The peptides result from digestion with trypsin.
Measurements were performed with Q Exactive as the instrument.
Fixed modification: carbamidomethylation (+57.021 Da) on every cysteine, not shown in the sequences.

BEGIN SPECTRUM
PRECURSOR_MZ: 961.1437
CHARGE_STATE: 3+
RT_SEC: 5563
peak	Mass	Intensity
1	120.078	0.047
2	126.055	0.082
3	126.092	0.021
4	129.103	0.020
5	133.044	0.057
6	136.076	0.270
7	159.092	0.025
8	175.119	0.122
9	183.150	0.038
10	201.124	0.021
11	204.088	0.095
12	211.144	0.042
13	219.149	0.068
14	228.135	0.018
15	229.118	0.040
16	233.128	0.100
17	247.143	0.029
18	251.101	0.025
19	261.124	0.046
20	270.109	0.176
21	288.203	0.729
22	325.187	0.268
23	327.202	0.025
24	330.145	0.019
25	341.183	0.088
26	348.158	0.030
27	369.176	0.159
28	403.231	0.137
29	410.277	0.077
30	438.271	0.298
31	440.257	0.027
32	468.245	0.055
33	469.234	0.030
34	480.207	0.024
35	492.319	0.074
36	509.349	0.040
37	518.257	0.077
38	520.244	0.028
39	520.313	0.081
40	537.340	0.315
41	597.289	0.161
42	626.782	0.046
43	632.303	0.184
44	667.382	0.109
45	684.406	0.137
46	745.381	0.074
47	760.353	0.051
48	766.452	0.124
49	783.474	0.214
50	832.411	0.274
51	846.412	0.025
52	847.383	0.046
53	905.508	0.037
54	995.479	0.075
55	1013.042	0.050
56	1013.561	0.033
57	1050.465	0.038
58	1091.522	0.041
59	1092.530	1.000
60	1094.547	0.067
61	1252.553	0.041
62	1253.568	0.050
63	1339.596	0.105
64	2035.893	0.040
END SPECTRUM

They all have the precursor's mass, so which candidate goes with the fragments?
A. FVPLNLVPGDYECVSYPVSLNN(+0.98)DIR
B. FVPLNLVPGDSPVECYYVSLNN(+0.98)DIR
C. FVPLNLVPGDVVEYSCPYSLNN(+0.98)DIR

C, that is, FVPLNLVPGDVVEYSCPYSLNN(+0.98)DIR. The b and y ion matches total 10 for A, 11 for B and 15 for C.

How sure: firm
Peak identities: 1092.530 [y9], 288.203 [y2], 537.340 [internal PLNLV], 438.271 [internal PLNL], 832.411 [y7], 136.076 [imm. Y], 325.187 [internal PLN], 783.474 [b7], 632.303 [y5], 270.109 [internal PGD], 597.289 [internal PGDVVE], 369.176 [internal VPGD], 403.231 [y3], 684.406 [b6], 766.452 [b7-17], 175.119 [y1], 667.382 [b6-17], 1339.596 [y11], 233.128 [internal PY-28], 518.257 [y4], 995.479 [y8], 745.381 [y6], 219.149 [a2], 133.044 [imm. C(cam)], 468.245 [internal PGDVV], 120.078 [imm. F], 261.124 [internal PY], 626.782 [y10^2+], 211.144 [internal PL], 1252.553 [y10], 229.118 [internal VE], 183.150 [internal PL-28], 348.158 [internal PYS], 247.143 [b2], 327.202 [internal NLV], 251.101 [internal YS], 201.124 [internal SL], 330.145 [internal PYS-18], 228.135 [internal LN]